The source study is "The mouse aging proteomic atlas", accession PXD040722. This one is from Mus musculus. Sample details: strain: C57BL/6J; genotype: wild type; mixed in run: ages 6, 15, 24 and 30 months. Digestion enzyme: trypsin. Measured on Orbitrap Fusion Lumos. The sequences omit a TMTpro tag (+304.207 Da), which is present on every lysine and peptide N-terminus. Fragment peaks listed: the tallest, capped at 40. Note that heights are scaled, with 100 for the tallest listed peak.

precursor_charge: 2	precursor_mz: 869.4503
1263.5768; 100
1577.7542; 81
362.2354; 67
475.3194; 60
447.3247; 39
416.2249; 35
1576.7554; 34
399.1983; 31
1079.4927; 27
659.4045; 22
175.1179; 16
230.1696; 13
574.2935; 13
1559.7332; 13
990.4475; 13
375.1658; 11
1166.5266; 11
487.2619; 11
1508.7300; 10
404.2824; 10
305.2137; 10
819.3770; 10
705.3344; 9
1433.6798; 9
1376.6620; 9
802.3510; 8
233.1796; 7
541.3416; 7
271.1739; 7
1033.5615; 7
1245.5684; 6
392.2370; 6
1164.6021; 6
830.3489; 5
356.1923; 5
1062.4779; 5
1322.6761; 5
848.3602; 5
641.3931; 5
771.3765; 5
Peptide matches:
- GLPSPYNMSAPGSR (prob. 0.99)
Modifications: only the fixed ones | Molecular formula: C69[13C]7H121N19[15N]2O23S | Calculated monoisotopic mass: 1736.8840 Da | Mass error: +1.2 ppm | Matched intensity: 69% | Bond coverage: 10 of 13 | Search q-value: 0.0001 | Precursor neutral mass: 1736.886 Da | Stretches of unproven order: P5-Y6, P11-S13
Fragment assignments:
175.1179,y1
305.2137,cleaved tag
362.2354,b1
375.1658,internal PYN
399.1983,y4-NH3
416.2249,y4
447.3247,a2
475.3194,b2
487.2619,y5
574.2935,y6
641.3931,b4-H2O
659.4045,b4
705.3344,y7
802.3510,y8-NH3
819.3770,y8
1033.5615,b7
1079.4927,y10
1164.6021,b8
1166.5266,y11
1245.5684,y12-H2O
1263.5768,y12
1322.6761,b10
1376.6620,y13